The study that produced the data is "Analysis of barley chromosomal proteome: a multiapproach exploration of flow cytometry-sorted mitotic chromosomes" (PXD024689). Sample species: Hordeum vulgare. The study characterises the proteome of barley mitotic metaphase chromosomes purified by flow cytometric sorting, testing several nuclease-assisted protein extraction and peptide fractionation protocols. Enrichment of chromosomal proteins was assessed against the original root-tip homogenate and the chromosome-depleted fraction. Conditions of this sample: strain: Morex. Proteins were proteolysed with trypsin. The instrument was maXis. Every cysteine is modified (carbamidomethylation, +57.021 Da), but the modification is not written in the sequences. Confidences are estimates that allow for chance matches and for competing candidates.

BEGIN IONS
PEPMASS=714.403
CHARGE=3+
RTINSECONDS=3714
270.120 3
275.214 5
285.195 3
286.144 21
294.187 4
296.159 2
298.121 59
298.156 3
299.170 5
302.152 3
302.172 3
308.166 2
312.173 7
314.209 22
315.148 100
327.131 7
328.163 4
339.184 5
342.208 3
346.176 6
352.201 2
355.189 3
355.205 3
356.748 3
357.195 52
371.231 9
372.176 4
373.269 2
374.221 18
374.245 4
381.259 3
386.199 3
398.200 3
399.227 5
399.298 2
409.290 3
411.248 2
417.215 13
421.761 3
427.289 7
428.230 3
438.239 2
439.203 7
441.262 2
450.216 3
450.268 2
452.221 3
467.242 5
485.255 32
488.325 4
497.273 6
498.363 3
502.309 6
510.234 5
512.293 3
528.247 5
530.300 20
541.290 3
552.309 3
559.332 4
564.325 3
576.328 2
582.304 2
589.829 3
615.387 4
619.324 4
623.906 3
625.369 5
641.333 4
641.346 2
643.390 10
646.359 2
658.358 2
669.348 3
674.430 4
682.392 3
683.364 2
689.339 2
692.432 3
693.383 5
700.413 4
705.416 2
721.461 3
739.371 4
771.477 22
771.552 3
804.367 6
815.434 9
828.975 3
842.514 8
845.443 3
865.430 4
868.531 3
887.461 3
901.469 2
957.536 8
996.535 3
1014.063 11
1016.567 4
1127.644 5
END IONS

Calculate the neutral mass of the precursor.
Evaluating 3 × (m/z − 1.00728) gives 2140.187 Da.

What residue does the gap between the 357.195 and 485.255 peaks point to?
The observed gap, 128.060, agrees with the residue mass of glutamine (Q), 128.059.

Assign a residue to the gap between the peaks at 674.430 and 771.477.
The spacing of 97.047 matches proline (P), whose residue mass is 97.053.

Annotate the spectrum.
y(2) = 275.214; LGD internal = 286.144; b(3)-H2O = 339.184; PFT internal = 346.176; b(3) = 357.195; LLGD internal = 399.227; PFTA internal = 417.215; y(8)^2 = 421.761; LWQ internal = 428.230; b(4)-H2O = 467.242; b(4) = 485.255; y(4) = 488.325; PSVNV internal = 497.273; PFTAL internal = 530.300; y(11)^2 = 564.325; b(5) = 582.304; PSVNVK internal = 625.369; PFTALL internal = 643.390; y(6) = 674.430; y(7) = 771.477; y(16)^2 = 828.975; y(8) = 842.514; b(8) = 901.469; y(9) = 957.536; b(9)-H2O = 996.535; b(10) = 1127.644

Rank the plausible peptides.
GLWQPFTALLGDAPSVNVKK
Conf.: firm

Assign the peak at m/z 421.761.
The ion y(8)^2 gives the peak at m/z 421.761; it corresponds to the last 8 residues (APSVNVKK), charge 2+.

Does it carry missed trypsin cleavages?
Yes: after K19 (1 in all).

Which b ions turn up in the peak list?
b3, b4, b5, b8 and b10.